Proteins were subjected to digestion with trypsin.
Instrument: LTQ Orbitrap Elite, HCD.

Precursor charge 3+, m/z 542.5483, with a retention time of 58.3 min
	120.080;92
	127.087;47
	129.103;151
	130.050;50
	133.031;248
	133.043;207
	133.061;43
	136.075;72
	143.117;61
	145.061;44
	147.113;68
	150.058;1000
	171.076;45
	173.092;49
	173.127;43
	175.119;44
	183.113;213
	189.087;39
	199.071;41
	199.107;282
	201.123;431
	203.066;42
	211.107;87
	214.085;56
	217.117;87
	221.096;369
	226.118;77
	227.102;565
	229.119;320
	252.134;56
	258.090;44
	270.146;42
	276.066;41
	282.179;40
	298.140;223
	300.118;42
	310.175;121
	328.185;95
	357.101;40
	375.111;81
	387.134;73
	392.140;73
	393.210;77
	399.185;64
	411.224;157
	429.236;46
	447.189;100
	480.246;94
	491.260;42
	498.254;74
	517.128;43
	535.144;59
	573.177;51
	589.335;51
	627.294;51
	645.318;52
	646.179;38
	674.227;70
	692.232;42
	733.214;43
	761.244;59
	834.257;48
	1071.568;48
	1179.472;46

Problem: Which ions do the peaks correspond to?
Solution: y1 +M (150.058); y2 +A (221.096); y4 +PE (447.189); b2 +EV (229.119); b3 +V (328.185); b4 +T (429.236); b6 +SE (645.318); b2-H2O (211.107); b3-H2O (310.175); b4-H2O (411.224); b5-H2O (498.254); b6-H2O (627.294); a2 (201.123); internal GS (145.061); internal TS-H2O (171.076); internal TS (189.087); internal PE-CO (199.107); internal SD (203.066); internal PE (227.102); internal C[Carbamidomethyl]P (258.090); internal DC[Carbamidomethyl] (276.066); internal PEA (298.140); internal C[Carbamidomethyl]PE (387.134); immonium C(cam) (133.043)

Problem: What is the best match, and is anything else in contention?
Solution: EVVTSEDGSDC[Carbamidomethyl]PEAM - 99%

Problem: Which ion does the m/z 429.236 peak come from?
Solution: The peak at m/z 429.236 is b4: the first 4 residues (EVVT), charge 1+.

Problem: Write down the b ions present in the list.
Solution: b2, b3, b4 and b6.

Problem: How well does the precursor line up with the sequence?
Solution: The mass error is -0.1 ppm, as the calculated m/z is 542.5484.

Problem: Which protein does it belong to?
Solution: Fibrinogen alpha chain (FGA, P02671), residues 481 to 495.